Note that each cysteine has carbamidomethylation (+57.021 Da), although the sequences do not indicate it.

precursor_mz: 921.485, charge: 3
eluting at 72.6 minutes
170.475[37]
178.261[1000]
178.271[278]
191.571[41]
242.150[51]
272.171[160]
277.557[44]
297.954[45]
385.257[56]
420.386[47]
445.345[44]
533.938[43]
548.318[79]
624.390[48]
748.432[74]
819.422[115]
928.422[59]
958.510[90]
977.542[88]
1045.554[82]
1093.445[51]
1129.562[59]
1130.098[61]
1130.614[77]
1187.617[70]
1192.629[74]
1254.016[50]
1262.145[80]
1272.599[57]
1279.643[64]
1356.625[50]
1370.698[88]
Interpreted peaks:
272.171 → y2+ +PR
385.257 → y3+ +I
548.318 → y4+ +Y
748.432 → y6+ +SI
977.542 → y8+ +TQ
1192.629 → y10+ +SQ
1279.643 → y11+ +S
1130.098 → y20++
1187.617 → y21++ +D
242.150 → b3+ +GAI
958.510 → b9+
1370.698 → b13+
Proposed sequence: GAIFDGIQRPLSDISSQTQSIYIPR
Match confidence: 0.99
Alternative assignments: none in contention
Intensity explained: 29%; Bond coverage: 12 of 24; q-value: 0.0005; Protein match: V-type proton ATPase catalytic subunit A (ATP6V1A, A0A096NZ40); Residues: 96-120; Neutral mass: 2761.433 Da

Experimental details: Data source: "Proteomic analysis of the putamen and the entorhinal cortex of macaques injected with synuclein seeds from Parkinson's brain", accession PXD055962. Experimental condition: organism: Papio (baboon). Proteins were cut into peptides with trypsin. Instrument used: Orbitrap Fusion Lumos. Fragmentation used: HCD.